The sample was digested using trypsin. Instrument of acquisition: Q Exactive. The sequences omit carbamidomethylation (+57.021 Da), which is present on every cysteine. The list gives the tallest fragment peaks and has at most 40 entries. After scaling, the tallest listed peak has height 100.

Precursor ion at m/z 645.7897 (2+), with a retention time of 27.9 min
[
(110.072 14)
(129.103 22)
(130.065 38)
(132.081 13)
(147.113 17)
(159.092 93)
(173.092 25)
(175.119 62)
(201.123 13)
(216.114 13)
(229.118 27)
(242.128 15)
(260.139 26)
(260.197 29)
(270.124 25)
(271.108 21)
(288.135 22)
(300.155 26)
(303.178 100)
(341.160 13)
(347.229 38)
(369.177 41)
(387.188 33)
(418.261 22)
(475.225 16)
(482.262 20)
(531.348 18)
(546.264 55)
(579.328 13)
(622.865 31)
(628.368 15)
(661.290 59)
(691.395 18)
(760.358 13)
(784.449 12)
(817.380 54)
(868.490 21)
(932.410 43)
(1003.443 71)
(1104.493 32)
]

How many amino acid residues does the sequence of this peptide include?
12 amino acid residues.

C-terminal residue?
Arginine, symbol R.

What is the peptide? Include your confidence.
WTADGVDAGDQR
Confidence in the match: near certain

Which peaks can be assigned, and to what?
159.092 [imm. W] | 173.092 [int. TA] | 175.119 [y1] | 260.139 [a2] | 270.124 [b2-H2O] | 288.135 [b2] | 303.178 [y2] | 341.160 [b3-H2O] | 475.225 [y4] | 546.264 [y5] | 661.290 [y6] | 760.358 [y7] | 817.380 [y8] | 932.410 [y9] | 1003.443 [y10] | 1104.493 [y11]

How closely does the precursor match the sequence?
Theoretical m/z 645.7891; mass error +0.9 ppm.

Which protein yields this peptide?
Pyridoxal phosphate phosphatase (FRAAL5187, Q0RFB9), residues 310 to 321.

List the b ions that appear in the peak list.
b2.

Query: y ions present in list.
y1, y2, y4, y5, y6, y7, y8, y9, y10 and y11.